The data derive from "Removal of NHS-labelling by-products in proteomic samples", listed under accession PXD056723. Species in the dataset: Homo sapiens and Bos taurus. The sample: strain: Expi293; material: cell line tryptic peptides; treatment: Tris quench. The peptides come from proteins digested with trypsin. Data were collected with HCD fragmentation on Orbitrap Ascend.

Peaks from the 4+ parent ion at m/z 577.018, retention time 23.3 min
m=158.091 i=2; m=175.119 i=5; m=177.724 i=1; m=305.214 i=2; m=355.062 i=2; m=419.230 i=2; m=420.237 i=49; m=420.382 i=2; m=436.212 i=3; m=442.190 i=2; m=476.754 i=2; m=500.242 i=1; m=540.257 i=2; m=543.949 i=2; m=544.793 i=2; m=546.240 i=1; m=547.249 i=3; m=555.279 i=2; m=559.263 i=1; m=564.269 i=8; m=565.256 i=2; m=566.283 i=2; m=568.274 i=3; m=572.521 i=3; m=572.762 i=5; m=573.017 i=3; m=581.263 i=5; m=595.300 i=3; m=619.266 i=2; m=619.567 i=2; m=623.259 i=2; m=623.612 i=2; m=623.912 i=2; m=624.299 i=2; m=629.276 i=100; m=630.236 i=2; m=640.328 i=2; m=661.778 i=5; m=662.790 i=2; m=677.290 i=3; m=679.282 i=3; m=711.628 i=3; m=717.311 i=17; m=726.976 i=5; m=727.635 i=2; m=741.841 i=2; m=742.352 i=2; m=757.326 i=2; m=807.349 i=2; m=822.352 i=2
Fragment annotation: {"y1-NH3": 158.09, "y1": 175.12, "cleaved tag": 305.21, "b1": 420.24, "y4": 436.21, "b9+++": 500.24, "y5-NH3": 547.25, "y5": 564.27, "p-H2O++++": 572.52, "p-NH3++++": 572.76, "p-NH3++++ isotope": 573.02, "b11+++": 581.26, "b7-NH3++": 595.30, "y15+++": 629.28, "y12++": 757.33, "y7": 807.35}
Best candidate: (tmtpro)-DSREEREYEQDQSSSR - 0.90
Formula: C85[13C]7H146N28[15N]2O39
Calculated monoisotopic mass: 2304.0539 Da
Measured neutral mass: 2304.043 Da